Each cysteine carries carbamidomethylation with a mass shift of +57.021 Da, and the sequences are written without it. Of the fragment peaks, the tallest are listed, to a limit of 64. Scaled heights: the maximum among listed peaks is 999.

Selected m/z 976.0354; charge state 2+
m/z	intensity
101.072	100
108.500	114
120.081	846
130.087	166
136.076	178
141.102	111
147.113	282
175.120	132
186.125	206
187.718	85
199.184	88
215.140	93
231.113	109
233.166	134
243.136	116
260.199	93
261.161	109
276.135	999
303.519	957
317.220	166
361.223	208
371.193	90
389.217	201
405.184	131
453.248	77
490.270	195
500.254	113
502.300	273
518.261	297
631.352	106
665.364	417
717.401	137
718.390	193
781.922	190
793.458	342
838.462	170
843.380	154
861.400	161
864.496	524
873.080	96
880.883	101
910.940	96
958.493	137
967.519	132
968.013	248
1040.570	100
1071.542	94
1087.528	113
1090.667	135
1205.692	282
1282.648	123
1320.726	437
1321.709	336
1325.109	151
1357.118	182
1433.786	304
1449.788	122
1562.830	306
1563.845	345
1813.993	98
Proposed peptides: no peptide assigned

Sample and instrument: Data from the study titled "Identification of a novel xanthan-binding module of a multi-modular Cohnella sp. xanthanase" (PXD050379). The sample originates from Cohnella sp. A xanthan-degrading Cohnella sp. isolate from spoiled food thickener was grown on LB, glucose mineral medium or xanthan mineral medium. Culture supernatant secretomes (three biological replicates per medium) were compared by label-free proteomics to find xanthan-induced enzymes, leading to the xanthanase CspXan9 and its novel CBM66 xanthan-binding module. Experimental condition: strain: 56 VKM B-36720; genome: JAZDQE000000000; material: culture supernatant (secretome); extract: in-gel tryptic digest. Protease: trypsin. Instrument: Q Exactive HF (fragmentation by HCD).